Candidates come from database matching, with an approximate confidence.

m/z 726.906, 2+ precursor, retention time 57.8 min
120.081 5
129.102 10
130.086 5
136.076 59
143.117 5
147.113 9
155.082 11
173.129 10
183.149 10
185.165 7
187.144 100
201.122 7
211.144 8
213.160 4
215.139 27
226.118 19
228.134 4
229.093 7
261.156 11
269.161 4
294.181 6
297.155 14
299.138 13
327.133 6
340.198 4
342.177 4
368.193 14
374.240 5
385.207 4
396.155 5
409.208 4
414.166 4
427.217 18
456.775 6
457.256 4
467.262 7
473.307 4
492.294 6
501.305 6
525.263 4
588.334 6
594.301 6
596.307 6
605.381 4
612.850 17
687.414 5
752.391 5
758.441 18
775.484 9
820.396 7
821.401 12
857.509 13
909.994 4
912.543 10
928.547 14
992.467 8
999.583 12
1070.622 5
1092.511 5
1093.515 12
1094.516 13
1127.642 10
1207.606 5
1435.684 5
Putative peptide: LDPGAAAVAVDVINK
Match probability: 99%
Formula: C64H109N17O21; Share of listed intensity explained: 32%; Bonds covered: 12 of 14; Neutral mass: 1451.797 Da; Residues whose order the peaks leave open: L1-D2, A9-V10
Fragment ions:
| m/z | ion |
|---|---|
| 147.113 | y1 +K |
| 261.156 | y2 +N |
| 374.240 | y3 +I |
| 473.307 | y4 +V |
| 588.334 | y5 +D |
| 758.441 | y7 +AV |
| 857.509 | y8 +V |
| 928.547 | y9 +A |
| 999.583 | y10 +A |
| 1070.622 | y11 +A |
| 1127.642 | y12 +G |
| 612.850 | y13++ +P |
| 525.263 | b6 |
| 596.307 | b7 +A |
| 129.102 | y1-H2O |
| 130.086 | y1-NH3 |
| 201.122 | a2 |
| 226.118 | int(PGA) |
| 297.155 | int(PGAA) |
| 368.193 | int(PGAAA) |
| 385.207 | int(VAVD) |
| 467.262 | int(PGAAAV) |

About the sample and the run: Digestion: trypsin. Measured on Orbitrap Exploris 480 (HCD).